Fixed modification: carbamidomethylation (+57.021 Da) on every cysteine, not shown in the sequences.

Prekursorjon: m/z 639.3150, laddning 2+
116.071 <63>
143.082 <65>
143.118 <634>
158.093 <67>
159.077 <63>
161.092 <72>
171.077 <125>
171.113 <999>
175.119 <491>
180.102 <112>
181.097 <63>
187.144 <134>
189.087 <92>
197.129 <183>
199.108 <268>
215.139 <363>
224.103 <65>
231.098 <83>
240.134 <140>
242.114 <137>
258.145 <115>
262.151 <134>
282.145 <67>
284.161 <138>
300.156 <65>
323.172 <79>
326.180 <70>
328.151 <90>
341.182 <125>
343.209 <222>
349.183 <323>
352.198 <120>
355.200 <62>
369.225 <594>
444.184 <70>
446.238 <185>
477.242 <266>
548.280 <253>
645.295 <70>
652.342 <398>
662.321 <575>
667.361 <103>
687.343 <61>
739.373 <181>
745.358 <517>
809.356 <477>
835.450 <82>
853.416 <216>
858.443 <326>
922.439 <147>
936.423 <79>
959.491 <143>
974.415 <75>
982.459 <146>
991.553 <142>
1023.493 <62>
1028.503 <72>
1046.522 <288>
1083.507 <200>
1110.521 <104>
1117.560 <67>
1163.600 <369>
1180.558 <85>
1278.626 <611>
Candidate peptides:
1) DGDRPAPPEPAR (0.90)
Theoretical neutral mass: 1276.6160 Da
Precursor mass error: -0.4 ppm
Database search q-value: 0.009
Order not fixed by the main ion series: D1-R4, P5-E9, P10-A11
Fragment matches: 175.119 = y(1)+, 343.209 = y(3)+, 444.184 = b(4)+, 158.093 = y(1)-NH3+, 326.180 = y(3)-NH3+

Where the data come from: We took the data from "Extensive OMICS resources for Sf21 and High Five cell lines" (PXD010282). The study covers Spodoptera frugiperda and Trichoplusia ni. Sample conditions: strain: Sf21; material: cells; extract: tryptic peptides, high pH reversed-phase prefractionated; method: MaxQuant Andromeda peak list, HCD FTMS. Enzyme: trypsin. Fragment peaks have been charge-reduced to 1+ wherever their charge could be determined.